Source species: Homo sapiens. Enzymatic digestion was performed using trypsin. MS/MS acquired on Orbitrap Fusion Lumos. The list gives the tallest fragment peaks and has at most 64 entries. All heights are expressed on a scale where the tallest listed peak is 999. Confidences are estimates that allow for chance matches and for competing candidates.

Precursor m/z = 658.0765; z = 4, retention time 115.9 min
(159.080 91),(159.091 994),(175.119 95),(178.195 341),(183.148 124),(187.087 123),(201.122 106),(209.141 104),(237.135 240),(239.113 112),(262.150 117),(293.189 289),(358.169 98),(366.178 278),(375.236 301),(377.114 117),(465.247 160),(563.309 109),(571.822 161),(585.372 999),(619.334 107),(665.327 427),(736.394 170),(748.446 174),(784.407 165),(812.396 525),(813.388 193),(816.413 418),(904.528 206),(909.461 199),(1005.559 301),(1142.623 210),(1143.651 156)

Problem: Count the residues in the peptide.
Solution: Residues: 22.

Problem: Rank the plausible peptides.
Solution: VHEVAEFWC[+57.0215]DTIHTGVYPILSR (99%)

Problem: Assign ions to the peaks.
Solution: 175.119 y1; 262.150 y2; 375.236 y3; 585.372 y5; 293.189 y5(2+); 748.446 y6; 904.528 y8; 1142.623 y10; 571.822 y10(2+); 736.394 y13(2+); 816.413 y14(2+); 909.461 y15(2+); 237.135 b2; 366.178 b3; 465.247 b4; 665.327 b6; 812.396 b7; 563.309 y10-NH3(2+); 209.141 a2; 201.122 int. LS; 239.113 int. HT; 377.114 int. C[+57.0215]DT; 159.091 Imm-W